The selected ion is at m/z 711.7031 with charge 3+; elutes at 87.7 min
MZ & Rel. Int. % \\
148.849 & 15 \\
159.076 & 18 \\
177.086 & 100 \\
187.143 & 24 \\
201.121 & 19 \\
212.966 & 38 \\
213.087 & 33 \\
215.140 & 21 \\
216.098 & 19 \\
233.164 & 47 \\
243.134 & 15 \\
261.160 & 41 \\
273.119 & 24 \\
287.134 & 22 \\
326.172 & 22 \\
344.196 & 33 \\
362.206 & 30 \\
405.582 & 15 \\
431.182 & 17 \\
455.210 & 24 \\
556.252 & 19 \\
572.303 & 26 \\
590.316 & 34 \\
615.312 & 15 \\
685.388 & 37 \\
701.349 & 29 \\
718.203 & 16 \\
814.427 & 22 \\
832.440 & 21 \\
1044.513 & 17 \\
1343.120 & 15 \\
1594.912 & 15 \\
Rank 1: FLTIDIEPDIETLLSQGASA
Confidence: 90%
Mods: none
Molecular formula: C95H153N21O34
Monoisotopic mass: 2132.0889 Da
Precursor error: -0.7 ppm
Protein: Glutathione peroxidase 1 (GPX1, P00435)
Species: Bos taurus
Order not fixed by the main ion series: F1-L2, I4-D5, I6-E7, P8-D9, I10-A18, S19-A20
Assigned peaks:
y2: 177.086
a2: 233.164
b2: 261.160
b6-H2O: 685.388
b5: 590.316
int(PD): 213.087
b3-H2O: 344.196
b3: 362.206
b5-H2O: 572.303
int(SQG): 273.119
int(DIEP): 455.210
int(LT-CO): 187.143
int(PDI): 326.172
y4-H2O: 287.134
b7-H2O: 814.427
int(LT): 215.140
b7: 832.440
int(LS): 201.121
int(SQ): 216.098
y2-H2O: 159.076
b9: 1044.513
y7-H2O: 615.312
int(IE): 243.134

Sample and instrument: organism=Bos taurus. The sample: strain: German Holstein; material: kidney cortex and medulla; medium: total mixed ration, 15% crude protein. Proteolytic enzyme: trypsin. The instrument in this experiment was Q Exactive HF.